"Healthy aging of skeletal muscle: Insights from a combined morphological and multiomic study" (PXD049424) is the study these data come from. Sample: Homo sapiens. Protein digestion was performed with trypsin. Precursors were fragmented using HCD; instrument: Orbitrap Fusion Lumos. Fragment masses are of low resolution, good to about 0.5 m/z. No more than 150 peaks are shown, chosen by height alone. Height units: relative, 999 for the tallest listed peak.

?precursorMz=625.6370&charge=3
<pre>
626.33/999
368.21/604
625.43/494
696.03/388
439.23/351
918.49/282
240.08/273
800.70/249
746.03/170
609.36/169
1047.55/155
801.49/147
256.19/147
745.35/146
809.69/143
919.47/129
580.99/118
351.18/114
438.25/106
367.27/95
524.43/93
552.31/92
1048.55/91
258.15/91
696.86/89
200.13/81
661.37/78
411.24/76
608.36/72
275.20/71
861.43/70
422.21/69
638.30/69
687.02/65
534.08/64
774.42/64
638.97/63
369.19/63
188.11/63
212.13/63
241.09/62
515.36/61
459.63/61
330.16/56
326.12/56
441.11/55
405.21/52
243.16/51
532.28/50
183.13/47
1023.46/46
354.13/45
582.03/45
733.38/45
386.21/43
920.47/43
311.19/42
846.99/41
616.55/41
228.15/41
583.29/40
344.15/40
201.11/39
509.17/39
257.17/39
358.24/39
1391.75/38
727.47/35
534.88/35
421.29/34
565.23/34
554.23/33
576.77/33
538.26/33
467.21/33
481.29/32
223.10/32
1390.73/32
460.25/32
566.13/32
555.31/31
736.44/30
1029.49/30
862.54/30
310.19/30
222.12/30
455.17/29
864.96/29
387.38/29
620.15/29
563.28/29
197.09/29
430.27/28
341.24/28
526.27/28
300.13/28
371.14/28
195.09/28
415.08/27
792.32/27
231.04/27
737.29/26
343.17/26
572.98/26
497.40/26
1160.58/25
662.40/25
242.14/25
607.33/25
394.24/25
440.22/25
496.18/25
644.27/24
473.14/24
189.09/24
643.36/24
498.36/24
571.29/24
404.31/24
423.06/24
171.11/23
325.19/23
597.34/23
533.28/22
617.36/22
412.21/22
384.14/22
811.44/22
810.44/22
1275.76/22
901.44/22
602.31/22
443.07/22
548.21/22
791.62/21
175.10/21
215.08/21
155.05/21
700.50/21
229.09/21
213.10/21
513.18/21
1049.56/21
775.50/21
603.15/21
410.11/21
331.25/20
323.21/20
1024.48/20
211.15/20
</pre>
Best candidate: EQQVDDLEGSLEQEKK [near certain]
Molecular formula: C77H127N21O33
Precursor mass error: -0.7 ppm
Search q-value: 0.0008
Termini: one end was not made by the enzyme
Residues the ladder does not order: E1-Q2
Matched peaks:
275.20,y2
404.31,y3
532.28,y4
661.37,y5
774.42,y6
861.43,y7
918.49,y8
459.63,y8^2
1047.55,y9
524.43,y9^2
1160.58,y10
580.99,y10^2
1275.76,y11
638.30,y11^2
1390.73,y12
696.03,y12^2
745.35,y13^2
809.69,y14^2
258.15,b2
687.02,y12-H2O^2
240.08,b2-H2O
368.21,b3-H2O
800.70,y14-H2O^2 or b14^2
533.28,y4+i
662.40,y5+i
775.50,y6+i
862.54,y7+i
919.47,y8+i
1048.55,y9+i